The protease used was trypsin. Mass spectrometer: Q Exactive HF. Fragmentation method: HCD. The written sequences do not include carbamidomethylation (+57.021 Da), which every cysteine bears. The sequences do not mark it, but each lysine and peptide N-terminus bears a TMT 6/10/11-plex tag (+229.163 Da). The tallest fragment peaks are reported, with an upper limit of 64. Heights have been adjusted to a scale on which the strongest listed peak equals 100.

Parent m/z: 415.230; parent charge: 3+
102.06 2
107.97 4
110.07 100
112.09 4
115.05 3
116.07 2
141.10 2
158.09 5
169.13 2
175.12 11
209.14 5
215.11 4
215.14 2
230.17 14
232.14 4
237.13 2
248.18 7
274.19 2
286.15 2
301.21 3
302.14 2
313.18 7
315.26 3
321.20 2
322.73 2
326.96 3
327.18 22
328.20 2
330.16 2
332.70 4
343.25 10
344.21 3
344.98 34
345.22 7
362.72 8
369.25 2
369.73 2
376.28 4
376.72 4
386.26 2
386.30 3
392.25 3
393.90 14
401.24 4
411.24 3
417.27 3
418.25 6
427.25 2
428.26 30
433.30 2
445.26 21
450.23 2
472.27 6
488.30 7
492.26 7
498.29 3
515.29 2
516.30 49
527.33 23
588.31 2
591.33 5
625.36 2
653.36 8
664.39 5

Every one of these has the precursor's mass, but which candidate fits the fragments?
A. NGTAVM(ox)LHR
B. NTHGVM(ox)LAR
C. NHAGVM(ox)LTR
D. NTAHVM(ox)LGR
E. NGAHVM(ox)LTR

Candidate D. For the b and y ions, the match counts are 3 for A, 3 for B, 2 for C, 12 for D and 4 for E.

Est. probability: 99%
Fragment ions: 175.12 = y1, 232.14 = y2, 345.22 = y3, 492.26 = y4, 591.33 = y5, 344.21 = b1, 445.26 = b2, 516.30 = b3, 653.36 = b4, 327.18 = b4(2+), 376.72 = b5(2+), 450.23 = b6(2+), 158.09 = y1-NH3, 215.11 = y2-NH3, 328.20 = y3-NH3, 428.26 = y4-CH4SO, 527.33 = y5-CH4SO, 664.39 = y6-CH4SO, 427.25 = b2-H2O, 498.29 = b3-H2O, 417.27 = a2, 488.30 = a3, 625.36 = a4, 393.90 = precursor-CH4SO(3+), 209.14 = int HV-CO, 237.13 = int HV, 110.07 = Imm-H, 112.09 = Imm-R-NH3, 230.17 = whole tag